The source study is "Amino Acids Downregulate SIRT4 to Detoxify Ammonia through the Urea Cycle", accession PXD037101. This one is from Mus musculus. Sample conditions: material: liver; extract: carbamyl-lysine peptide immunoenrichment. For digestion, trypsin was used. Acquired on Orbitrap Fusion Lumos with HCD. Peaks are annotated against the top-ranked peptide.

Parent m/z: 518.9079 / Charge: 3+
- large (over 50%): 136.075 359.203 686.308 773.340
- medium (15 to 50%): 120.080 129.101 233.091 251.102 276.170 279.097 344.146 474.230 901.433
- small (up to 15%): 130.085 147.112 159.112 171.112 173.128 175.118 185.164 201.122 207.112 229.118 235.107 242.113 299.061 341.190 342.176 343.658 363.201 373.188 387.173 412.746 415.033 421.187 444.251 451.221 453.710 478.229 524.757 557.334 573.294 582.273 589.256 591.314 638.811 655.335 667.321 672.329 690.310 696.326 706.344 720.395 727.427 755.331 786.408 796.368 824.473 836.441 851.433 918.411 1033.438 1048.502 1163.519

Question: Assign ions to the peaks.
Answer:
immonium F 120.080
immonium Y 136.075
y1 175.118
int DL-CO 201.122
int DL 229.118
a2 251.102
int FK 276.170
b2 279.097
y3-H2O 341.190
y3-NH3 342.176
y6(2+) 343.658
int DLD 344.146
y3 359.203
int FKS 363.201
y7(2+) 387.173
y8(2+) 451.221
y4 474.230
int DFKS 478.229
y9(2+) 524.757
y10(2+) 582.273
y5 589.256
y11(2+) 638.811
y6 686.308
y12(2+) 696.326
y7-H2O 755.331
y7 773.340
y8 901.433
y9 1048.502
y10 1163.519

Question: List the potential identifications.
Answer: YDLDFKSPDDPSR - 99%

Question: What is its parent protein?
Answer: Alpha-enolase (Eno1, P17182), residues 257 to 269.

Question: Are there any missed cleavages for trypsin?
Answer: The sequence shows 1: after K6.

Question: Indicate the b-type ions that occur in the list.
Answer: b2.